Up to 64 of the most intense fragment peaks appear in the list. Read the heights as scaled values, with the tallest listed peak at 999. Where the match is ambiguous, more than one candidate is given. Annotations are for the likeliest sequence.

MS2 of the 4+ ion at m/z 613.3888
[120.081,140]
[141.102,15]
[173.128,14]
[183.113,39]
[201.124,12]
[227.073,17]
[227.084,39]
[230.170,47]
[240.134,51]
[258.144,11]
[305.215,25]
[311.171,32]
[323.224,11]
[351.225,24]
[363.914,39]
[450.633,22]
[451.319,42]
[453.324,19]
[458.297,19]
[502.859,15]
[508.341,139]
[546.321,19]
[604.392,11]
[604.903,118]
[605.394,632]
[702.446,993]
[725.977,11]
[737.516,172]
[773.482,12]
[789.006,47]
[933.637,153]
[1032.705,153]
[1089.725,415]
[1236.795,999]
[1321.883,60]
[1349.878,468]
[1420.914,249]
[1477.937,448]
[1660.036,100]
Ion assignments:
451.319,y1+
508.341,y2+
605.394,y3+
702.446,y4+
773.482,y5+
737.516,b1+
933.637,b3+
1032.705,b4+
1089.725,b5+
1236.795,b6+
1349.878,b7+
1420.914,b8+
1477.937,b9+
789.006,b10++
1660.036,b11-H2O+
1321.883,a7+
173.128,int VT-CO
183.113,int VT-H2O
201.124,int VT
240.134,int GVT-H2O
258.144,int GVT
120.081,immonium F
305.215,tag ion
Best match: (+304.21)-K(+304.21)PVVGFIAGVTAPPGK(+304.21) (confidence 99%)
Modifications: a TMTpro tag on the N-terminus, a TMTpro tag on K1 and a TMTpro tag on K16 | Formula: C97[13C]21H195N21[15N]6O27 | Precursor error: +0.8 ppm | Explained intensity: 92% | Backbone bonds with an ion: 14 of 15 | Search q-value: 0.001

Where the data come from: Cleaved with trypsin. Acquisition instrument: Orbitrap Exploris 480. Note that fragments of known charge are reported as if singly charged.